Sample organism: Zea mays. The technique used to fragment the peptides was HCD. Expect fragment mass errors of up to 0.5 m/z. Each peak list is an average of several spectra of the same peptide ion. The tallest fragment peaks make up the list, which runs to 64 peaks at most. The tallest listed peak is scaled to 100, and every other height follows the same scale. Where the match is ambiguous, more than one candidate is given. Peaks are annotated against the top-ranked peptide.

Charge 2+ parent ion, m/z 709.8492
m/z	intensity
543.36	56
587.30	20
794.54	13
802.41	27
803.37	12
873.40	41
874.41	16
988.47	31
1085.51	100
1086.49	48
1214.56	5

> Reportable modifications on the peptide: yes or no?
No, none.

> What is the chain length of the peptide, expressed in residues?
Number of residues: 13.

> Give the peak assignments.
y5: 587.30
y7: 802.41
y8: 873.40
y9: 988.47
y10: 1085.51
y10²⁺: 543.36
y11: 1214.56
y7 13C: 803.37
y8 13C: 874.41
y10 13C: 1086.49

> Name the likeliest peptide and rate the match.
* GFEPDANTVEIAR | 99%

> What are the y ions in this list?
y5, y7, y8, y9, y10 and y11.

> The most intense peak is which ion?
You are looking at y10 at m/z 1085.51, which corresponds to the last 10 residues (PDANTVEIAR), charge 1+.

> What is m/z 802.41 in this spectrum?
What appears at m/z 802.41 is y7, namely the last 7 residues (NTVEIAR), charge 1+.